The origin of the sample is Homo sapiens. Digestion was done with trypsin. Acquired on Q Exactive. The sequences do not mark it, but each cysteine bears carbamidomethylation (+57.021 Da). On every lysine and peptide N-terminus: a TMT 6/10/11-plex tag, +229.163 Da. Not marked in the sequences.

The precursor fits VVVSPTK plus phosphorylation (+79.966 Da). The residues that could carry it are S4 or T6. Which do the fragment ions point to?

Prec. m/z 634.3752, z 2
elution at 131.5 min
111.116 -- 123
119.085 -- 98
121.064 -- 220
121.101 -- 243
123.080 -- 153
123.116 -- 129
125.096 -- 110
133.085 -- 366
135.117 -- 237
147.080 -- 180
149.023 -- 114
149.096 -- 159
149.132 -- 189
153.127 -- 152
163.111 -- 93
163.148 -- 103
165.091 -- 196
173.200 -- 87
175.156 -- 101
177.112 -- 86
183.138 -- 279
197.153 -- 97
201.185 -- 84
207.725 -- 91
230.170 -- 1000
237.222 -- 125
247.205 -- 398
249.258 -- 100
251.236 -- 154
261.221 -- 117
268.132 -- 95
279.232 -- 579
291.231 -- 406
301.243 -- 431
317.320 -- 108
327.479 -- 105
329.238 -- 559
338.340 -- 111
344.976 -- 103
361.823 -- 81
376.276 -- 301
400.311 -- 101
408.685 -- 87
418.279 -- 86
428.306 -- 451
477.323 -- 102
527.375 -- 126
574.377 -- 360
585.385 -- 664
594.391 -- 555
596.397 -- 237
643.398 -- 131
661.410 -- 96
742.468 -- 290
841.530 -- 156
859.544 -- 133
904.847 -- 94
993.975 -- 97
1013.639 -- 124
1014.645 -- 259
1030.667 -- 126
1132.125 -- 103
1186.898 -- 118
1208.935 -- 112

y2 at 477.323 and y3 at 574.377: consistent with S4, not with T6. The modification is placed on S4, which gives VVVS(ph)PTK.

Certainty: 99%
Peak annotations: {"whole tag": 230.170, "a1": 301.243, "b1": 329.238, "y1": 376.276, "a2": 400.311, "b2": 428.306, "y2": 477.323, "b3": 527.375, "y3": 574.377, "parent-H3PO4^2": 585.385, "b4-H3PO4": 596.397, "y4-H3PO4": 643.398, "y5-H3PO4": 742.468, "y6-H3PO4": 841.530}